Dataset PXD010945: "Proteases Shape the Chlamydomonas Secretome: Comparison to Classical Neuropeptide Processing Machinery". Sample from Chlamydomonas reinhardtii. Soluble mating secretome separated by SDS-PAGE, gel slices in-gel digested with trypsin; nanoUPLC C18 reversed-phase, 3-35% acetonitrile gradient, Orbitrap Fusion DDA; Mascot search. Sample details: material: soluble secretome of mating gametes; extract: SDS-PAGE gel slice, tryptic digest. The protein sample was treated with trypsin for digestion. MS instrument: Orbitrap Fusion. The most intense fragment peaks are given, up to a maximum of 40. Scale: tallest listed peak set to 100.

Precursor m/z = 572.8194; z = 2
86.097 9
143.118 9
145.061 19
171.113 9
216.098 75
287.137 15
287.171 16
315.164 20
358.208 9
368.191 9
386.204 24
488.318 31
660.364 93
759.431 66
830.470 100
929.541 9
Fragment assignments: [(488.318, "y(4)"), (660.364, "y(6)"), (759.431, "y(7)"), (830.470, "y(8)"), (929.541, "y(9)"), (145.061, "b(2)"), (216.098, "b(3)"), (315.164, "b(4)"), (386.204, "b(5)"), (358.208, "y(3)-NH3"), (368.191, "b(5)-H2O"), (287.171, "a(4)"), (143.118, "int(AV-CO)"), (171.113, "int(AV)"), (86.097, "immonium L/I")]
Likeliest peptide: SGAVAVGDILSR
Conf.: confident, 99%
Other candidates: n/a
Elemental formula: C48H85N15O17
Error: -0.5 ppm
Bonds covered: 6 of 11
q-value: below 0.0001
Protein: PDZ domain-containing protein (CHLRE_05g241655v5, A0A2K3DSJ9)
Organism: Chlamydomonas reinhardtii
Precursor neutral mass: 1143.624 Da
Order taken from the database: S1-G2, G7-D8, I9-R12